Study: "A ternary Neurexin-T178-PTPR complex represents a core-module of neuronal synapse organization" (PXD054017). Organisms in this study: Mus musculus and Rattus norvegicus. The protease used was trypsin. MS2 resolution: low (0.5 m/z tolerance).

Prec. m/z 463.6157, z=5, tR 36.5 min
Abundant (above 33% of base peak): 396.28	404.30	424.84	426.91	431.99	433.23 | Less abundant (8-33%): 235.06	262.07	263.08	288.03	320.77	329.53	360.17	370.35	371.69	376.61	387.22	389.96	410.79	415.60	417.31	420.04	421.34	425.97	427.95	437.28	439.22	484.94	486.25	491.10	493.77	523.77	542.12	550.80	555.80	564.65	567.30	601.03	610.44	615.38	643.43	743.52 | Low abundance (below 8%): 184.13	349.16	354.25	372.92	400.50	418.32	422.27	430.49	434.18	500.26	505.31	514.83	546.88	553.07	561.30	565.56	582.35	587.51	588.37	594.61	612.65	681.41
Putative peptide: HTDLDHEC[+47.9847]ESIHPHEVVLR
Confidence: highly likely
Not ruled out: none found
Mods: trioxidation on C8
Calculated mass: 2313.0444 Da
Mass error: -1.0 ppm
Explained intensity: 32%
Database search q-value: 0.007
Neutral mass: 2313.042 Da
Fragment ions:
mz,ion
288.03,y2+
354.25,b3+
360.17,b6++
387.22,y3+
396.28,y10+++
424.84,b7++
486.25,y4+
500.26,b8++
555.80,b9-H2O++
564.65,b9++
582.35,b5+
615.38,y5+